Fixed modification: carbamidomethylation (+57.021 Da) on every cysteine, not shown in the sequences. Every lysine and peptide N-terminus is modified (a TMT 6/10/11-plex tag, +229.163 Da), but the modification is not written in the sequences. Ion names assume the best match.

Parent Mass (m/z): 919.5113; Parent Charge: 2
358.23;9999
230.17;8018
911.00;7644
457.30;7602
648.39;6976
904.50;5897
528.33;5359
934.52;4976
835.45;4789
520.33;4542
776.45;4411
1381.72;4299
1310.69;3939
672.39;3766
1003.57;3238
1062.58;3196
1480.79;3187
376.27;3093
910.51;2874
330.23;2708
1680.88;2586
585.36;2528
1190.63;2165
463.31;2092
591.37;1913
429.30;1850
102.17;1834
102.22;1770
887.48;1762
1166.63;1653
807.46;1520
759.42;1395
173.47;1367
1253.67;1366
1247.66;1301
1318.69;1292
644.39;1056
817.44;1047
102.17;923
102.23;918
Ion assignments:
| m/z | ion |
|---|---|
| 376.27 | y1 +K |
| 463.31 | y2 +S |
| 520.33 | y3 +G |
| 591.37 | y4 +A |
| 648.39 | y5 +G |
| 776.45 | y6 +Q |
| 904.50 | y7 +Q |
| 1003.57 | y8 +V |
| 1166.63 | y9 +Y |
| 1253.67 | y10 +S |
| 1310.69 | y11 +G |
| 1381.72 | y12 +A |
| 1480.79 | y13 +V |
| 358.23 | b1 +Q |
| 457.30 | b2 +V |
| 528.33 | b3 +A |
| 585.36 | b4 +G |
| 672.39 | b5 +S |
| 835.45 | b6 +Y |
| 934.52 | b7 +V |
| 1062.58 | b8 +Q |
| 1190.63 | b9 +Q |
| 1247.66 | b10 +G |
| 1318.69 | b11 +A |
| 759.42 | y6-NH3 |
| 887.48 | y7-NH3 |
| 817.44 | b6-H2O |
| 330.23 | a1 |
| 429.30 | a2 |
| 644.39 | a5 |
| 807.46 | a6 |
| 910.51 | p-H2O²⁺ |
| 911.00 | p-NH3²⁺ |
| 230.17 | tag ion |
Proposed sequence: QVAGSYVQQGAGSK
P(correct): 99%
Other contenders: none
PTMs: only the fixed ones | Elemental formula: C74[13C]8H134N20[15N]2O25 | Monoisotopic mass: 1837.0100 Da | Error: -1.0 ppm | Explained intensity: 93% | Backbone bonds with an ion: 13 of 13 | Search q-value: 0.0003 | Taxon: Chaetomium thermophilum | Neutral mass: 1837.008 Da

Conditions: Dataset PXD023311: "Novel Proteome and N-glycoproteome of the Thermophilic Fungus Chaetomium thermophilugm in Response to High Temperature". The biological source of the sample is Thermochaetoides thermophila. Sample conditions: strain: CGMCC 3.17990; material: mycelium; medium: CCM medium; time: 3 days growth; temperature: 30, 50 and 55 °C mixed in one TMT set; fraction: 13. Cleaved with trypsin. The fragmentation method was HCD, and the measurements were made on Q Exactive Plus.